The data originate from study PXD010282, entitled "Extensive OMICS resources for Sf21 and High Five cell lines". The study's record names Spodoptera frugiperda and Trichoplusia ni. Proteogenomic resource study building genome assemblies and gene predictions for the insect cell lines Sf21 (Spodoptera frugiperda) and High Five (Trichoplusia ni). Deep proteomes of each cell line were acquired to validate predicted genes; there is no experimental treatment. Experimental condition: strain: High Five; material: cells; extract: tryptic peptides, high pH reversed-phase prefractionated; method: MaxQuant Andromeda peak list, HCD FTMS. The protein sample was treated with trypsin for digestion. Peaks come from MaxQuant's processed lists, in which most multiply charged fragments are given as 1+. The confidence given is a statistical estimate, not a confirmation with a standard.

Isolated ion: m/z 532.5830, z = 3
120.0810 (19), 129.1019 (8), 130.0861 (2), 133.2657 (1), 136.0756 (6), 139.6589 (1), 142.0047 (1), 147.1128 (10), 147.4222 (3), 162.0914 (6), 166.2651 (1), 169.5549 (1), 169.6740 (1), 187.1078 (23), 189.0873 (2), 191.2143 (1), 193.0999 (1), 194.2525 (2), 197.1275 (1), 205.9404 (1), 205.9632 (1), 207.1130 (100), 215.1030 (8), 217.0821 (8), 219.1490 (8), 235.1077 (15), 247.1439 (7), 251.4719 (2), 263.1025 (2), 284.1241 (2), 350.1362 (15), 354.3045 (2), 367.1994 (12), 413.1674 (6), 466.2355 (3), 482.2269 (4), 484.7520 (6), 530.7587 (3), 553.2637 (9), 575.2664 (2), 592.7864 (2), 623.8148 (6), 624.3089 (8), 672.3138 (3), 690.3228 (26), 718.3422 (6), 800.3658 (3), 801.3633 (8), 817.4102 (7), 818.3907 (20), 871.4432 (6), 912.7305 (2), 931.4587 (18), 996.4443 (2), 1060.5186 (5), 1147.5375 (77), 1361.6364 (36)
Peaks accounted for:
147.11	y1 +K
367.20	y3 +GY
482.23	y4 +D
553.26	y5 +A
690.32	y6 +H
818.39	y7 +Q
931.46	y8 +I
466.24	y8 2+
1060.52	y9 +E
530.76	y9 2+
1147.54	y10 +S
623.81	y11 2+ +V
1361.64	y12 +D
235.11	b2 +SF
350.14	b3 +D
129.10	y1-H2O
130.09	y1-NH3
672.31	y6-H2O
800.37	y7-H2O
801.36	y7-NH3
207.11	a2
187.11	internal VS
189.09	internal SE-CO
215.10	internal DV
217.08	internal SE
263.10	internal FD
120.08	immonium F
136.08	immonium Y
Candidate: SFDVSEIQHADGYK
P(correct): 99%
Elemental formula: C70H102N18O25 | Calculated monoisotopic mass: 1594.7264 Da | Intensity explained: 83% | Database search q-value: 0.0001 | Protein's organism: Trichoplusia ni | Residues the ladder does not order: S1-F2, G12-Y13